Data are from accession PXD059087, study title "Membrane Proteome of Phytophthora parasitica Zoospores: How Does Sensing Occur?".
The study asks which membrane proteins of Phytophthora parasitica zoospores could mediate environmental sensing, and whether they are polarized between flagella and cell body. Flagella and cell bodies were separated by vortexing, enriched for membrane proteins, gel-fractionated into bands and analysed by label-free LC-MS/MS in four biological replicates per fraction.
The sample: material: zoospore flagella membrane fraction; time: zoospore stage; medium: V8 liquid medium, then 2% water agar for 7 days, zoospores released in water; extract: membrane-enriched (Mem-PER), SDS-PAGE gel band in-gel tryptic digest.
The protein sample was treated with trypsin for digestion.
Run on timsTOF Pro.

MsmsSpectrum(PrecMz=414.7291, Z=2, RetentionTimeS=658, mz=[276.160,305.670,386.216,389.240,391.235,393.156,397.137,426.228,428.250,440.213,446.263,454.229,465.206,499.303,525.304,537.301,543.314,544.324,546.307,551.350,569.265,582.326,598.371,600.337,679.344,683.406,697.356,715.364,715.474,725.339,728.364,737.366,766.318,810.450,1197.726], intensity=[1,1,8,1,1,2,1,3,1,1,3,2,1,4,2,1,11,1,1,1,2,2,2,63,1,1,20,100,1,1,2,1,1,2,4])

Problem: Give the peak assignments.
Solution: {"y2+": 276.160, "y3+": 389.240, "y4-H2O+": 428.250, "b5+": 440.213, "y4+": 446.263, "y5-H2O+": 525.304, "y5+": 543.314, "y6-H2O+": 582.326, "y6+": 600.337, "y7-H2O+": 697.356, "y7+": 715.364}

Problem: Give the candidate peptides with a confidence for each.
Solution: IDGPGLEK
Estimated confidence: very strong
Close rivals: n/a

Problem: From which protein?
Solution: Glucokinase (AM587_10011888, A0A0W8CXC8), residues 449 to 456 (other genes whose proteins hold it: 12).

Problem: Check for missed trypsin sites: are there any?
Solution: The peptide contains none.

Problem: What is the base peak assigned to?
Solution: mz=715.364; ion=y7+; description=the last 7 residues (DGPGLEK), charge 1+